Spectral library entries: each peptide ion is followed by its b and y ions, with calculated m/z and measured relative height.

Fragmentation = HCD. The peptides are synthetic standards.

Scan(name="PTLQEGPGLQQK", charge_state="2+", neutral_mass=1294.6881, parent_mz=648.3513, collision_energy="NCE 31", moz=[147.113,199.108,275.171,312.192,440.250,516.314,549.301,569.293,670.388,723.367,727.410,780.389,856.452,984.511,1097.595,1198.643], rel_int=[100,92,21,10,23,12,38,57,36,8,81,10,22,17,24,43], label=["y1","b2","y2","b3","b4","y4","y10 2+","b5","y6","b7","y7","b8","y8","y9","y10","y11"])

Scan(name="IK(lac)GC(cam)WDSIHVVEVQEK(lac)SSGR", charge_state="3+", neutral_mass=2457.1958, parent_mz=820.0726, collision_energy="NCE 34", moz=[175.119,232.140,314.207,319.172,371.229,406.204,606.321,713.868,735.363,813.926,863.422,871.439,962.490,964.479,1073.005,1091.533,1190.601,1289.670,1426.729,1539.812,1626.845,1741.871], rel_int=[17,3,38,7,11,14,18,12,16,6,24,6,26,14,7,51,100,50,47,5,5,5], label=["y1","y2","b2","y3","b3","y4","y5","y12 2+","y6","y14 2+","y7","y15 2+","y8","y16 2+","y18 2+","y9","y10","y11","y12","y13","y14","y15"])

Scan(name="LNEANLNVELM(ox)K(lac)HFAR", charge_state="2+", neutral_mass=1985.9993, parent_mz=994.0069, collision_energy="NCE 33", moz=[175.119,228.134,246.156,357.177,393.224,530.283,542.257,730.399,877.435,990.519,1119.562,1218.630,1332.673], rel_int=[100,99,26,33,37,49,17,30,16,15,51,17,44], label=["y1","b2","y2","b3","y3","y4","b5","y5","y6","y7","y8","y9","y10"])

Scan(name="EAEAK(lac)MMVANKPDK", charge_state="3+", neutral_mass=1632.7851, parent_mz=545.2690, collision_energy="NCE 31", moz=[147.113,201.087,262.140,301.169,336.687,359.193,432.186,451.742,487.287,517.262,601.283,601.330,652.839,672.367,717.360,732.323,744.347,771.436,863.364,902.476,1033.517,1233.633], rel_int=[78,36,29,16,12,63,7,16,18,32,9,35,51,100,23,18,3,86,2,52,32,4], label=["y1","b2","y2","y5 2+","y6 2+","y3","b7 2+","y8 2+","y4","y9 2+","b5","y5","y11 2+","y6","y12 2+","b6","b13 2+","y7","b7","y8","y9","y10"])

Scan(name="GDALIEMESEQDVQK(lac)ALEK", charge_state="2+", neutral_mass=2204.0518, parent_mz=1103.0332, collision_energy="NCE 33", moz=[147.113,244.093,276.155,357.177,389.239,460.277,470.261,1606.763], rel_int=[100,15,44,72,19,13,27,25], label=["y1","b3","y2","b4","y3","y4","b5","y13"])

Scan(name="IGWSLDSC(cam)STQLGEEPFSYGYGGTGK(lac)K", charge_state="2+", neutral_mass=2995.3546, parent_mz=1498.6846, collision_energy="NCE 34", moz=[147.113,347.229,357.192,404.250,444.224,505.298,562.320,619.341,672.335,759.367,782.404,839.426,1002.489,1089.521,1236.589,1333.642,1405.642,1462.685,1648.749], rel_int=[18,31,12,38,17,23,27,100,18,7,35,90,36,42,8,87,8,16,26], label=["y1","y2","b3","y3","b4","y4","y5","y6","b6","b7","y7","y8","y9","y10","y11","y12","b13","y13","y15"])

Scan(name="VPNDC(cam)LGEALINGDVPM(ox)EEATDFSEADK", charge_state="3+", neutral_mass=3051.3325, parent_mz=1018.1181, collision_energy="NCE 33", moz=[147.113,197.128,262.140,311.171,333.177,462.219,549.251,696.320,756.334,811.347,912.395,983.432,1112.474,1241.517,1353.647], rel_int=[29,10,26,15,30,29,54,68,32,63,79,89,70,100,22], label=["y1","b2","y2","b3","y3","y4","y5","y6","b7","y7","y8","y9","y10","y11","b13"])